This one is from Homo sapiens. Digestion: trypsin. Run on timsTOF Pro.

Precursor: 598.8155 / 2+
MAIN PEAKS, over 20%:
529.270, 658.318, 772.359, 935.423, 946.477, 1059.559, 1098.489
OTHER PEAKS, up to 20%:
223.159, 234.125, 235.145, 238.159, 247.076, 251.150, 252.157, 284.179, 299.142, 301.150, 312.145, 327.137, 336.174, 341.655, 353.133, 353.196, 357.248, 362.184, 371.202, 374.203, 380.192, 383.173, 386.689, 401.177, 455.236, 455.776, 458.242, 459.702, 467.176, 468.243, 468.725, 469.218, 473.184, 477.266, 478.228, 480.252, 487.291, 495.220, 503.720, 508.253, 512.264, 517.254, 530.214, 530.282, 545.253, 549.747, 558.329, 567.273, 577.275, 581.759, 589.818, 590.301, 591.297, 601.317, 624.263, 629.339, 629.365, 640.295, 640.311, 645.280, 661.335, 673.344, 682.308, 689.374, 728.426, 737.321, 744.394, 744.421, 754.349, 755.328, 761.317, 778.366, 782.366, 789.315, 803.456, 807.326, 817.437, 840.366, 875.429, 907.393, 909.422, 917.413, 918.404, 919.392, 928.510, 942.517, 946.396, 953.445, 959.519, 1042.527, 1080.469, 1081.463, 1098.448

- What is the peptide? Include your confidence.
  HLEQC(pam)VQLR
Match probability: 99%

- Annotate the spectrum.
  223.159: a2, 251.150: b2, 341.655: b5(2+), 362.184: b3-H2O, 380.192: b3, 508.253: b4, 530.282: y8(2+), 589.818: precursor-H2O(2+), 590.301: precursor-NH3(2+), 682.308: b5, 689.374: y5, 817.437: y6, 909.422: b7, 946.477: y7, 1042.527: y8-NH3, 1059.559: y8